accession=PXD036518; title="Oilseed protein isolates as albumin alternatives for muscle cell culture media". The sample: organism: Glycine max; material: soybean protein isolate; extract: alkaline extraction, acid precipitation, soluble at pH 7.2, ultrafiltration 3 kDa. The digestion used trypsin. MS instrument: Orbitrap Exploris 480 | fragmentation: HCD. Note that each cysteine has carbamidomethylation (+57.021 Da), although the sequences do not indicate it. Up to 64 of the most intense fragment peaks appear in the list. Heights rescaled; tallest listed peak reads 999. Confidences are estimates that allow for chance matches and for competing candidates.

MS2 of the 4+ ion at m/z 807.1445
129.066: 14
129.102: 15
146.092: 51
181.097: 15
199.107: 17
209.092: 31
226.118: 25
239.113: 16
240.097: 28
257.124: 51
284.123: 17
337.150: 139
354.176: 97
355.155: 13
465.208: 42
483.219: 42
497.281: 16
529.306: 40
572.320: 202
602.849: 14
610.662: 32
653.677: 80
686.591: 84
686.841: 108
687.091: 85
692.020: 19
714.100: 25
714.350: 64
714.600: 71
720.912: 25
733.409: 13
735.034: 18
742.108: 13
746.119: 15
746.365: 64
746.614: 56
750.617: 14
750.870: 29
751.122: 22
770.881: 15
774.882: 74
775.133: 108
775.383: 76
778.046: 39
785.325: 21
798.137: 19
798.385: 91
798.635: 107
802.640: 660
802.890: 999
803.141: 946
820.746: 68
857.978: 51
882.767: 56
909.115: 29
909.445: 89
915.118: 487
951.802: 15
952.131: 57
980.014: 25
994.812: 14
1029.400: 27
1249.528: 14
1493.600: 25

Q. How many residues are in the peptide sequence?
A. A total of 27 residues.

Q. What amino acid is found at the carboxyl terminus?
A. It is arginine (R).

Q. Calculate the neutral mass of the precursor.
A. By the relation M = (m/z − 1.00728) × 4, M is 3224.549 Da.

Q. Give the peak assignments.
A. 199.107 = a2+, 209.092 = b2-H2O+, 226.118 = PQ internal, 257.124 = QQ internal, 284.123 = PGE internal, 337.150 = b3-H2O+, 354.176 = PQQ internal, 465.208 = b4-H2O+, 483.219 = b4+, 497.281 = y4+, 529.306 = y13+++, 572.320 = y14+++, 602.849 = y10++, 610.662 = y15+++, 653.677 = y16+++, 692.020 = y17+++, 720.912 = y12-NH3++, 733.409 = y6-NH3+, 735.034 = y18+++, 750.617 = y25++++, 750.870 = y25++++ 13C, 751.122 = y25++++ 13C2, 774.882 = y26++++, 775.133 = y26++++ 13C, 775.383 = y26++++ 13C2, 778.046 = y19+++, 802.640 = precursor-H2O++++, 802.890 = precursor-NH3++++, 803.141 = precursor-NH3++++ 13C, 820.746 = y20+++, 857.978 = y14++, 882.767 = y22+++, 915.118 = y23+++, 980.014 = y16++, 1249.528 = b11-H2O+, 1493.600 = b13-H2O+

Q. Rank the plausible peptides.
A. EPQQPGEKEEDEDEQPRPIPFPRPQPR - 99%